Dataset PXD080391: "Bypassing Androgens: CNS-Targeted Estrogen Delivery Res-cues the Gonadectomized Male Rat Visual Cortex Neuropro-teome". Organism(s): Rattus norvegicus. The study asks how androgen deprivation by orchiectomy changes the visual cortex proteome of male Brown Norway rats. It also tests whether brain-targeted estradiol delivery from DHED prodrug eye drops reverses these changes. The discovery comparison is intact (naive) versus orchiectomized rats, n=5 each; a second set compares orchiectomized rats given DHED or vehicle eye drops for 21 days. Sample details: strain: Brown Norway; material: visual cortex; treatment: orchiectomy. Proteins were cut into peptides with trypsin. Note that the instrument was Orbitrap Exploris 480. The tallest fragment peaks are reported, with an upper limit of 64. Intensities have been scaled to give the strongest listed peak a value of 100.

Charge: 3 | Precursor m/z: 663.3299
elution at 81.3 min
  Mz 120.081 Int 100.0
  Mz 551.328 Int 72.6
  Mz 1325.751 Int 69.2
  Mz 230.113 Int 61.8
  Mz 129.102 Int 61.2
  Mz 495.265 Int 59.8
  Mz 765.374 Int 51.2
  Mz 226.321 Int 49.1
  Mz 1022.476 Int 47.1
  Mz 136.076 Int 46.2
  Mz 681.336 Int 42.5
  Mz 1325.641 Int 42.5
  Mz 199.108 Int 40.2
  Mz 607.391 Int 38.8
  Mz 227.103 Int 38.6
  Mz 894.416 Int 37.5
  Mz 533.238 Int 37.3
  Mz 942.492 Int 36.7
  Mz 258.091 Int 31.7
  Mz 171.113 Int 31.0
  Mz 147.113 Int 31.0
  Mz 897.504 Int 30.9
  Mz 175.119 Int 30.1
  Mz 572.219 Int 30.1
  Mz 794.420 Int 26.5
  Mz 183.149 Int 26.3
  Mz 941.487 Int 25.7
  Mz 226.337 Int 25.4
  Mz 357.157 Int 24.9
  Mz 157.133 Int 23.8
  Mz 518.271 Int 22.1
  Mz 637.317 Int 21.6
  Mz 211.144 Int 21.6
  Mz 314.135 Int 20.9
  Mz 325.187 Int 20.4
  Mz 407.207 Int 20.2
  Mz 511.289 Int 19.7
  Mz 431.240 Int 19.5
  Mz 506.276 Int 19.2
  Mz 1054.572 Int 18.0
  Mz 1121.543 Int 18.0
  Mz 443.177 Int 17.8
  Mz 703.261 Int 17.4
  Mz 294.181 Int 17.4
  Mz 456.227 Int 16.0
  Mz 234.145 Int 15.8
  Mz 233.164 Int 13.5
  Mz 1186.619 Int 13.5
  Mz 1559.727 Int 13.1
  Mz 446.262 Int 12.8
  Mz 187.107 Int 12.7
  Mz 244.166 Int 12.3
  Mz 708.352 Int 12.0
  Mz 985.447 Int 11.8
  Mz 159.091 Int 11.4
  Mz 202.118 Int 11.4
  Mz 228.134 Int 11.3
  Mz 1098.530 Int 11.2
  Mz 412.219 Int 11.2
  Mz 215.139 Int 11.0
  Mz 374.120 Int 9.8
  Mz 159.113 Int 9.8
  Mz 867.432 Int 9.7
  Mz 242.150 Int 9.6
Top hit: VSPNLPC(cam)VVQEGAMVMTR (confidence 99%)
Modifications: carbamidomethylation on C7; Backbone bonds with an ion: 11 of 17; Protein: Pyrroline-5-carboxylate reductase 3 (Pycr3, Q5PQJ6); Residues: 123-140; Organism: Rattus norvegicus
Fragment annotation: 175.119 -> y1, 407.207 -> y3, 506.276 -> y4, 637.317 -> y5, 708.352 -> y6, 765.374 -> y7, 894.416 -> y8, 1022.476 -> y9, 1121.543 -> y10, 187.107 -> b2, 511.289 -> b5, 867.432 -> b8, 159.113 -> a2
Probable second peptide in the scan: TQPTDEEMLFIYSHFK, charge 3, m/z 662.65; its peaks: 147.113 -> y1, 230.113 -> b2, 294.181 -> y2, 431.240 -> y3, 518.271 -> y4, 681.336 -> y5, 794.420 -> y6, 941.487 -> y7, 1054.572 -> y8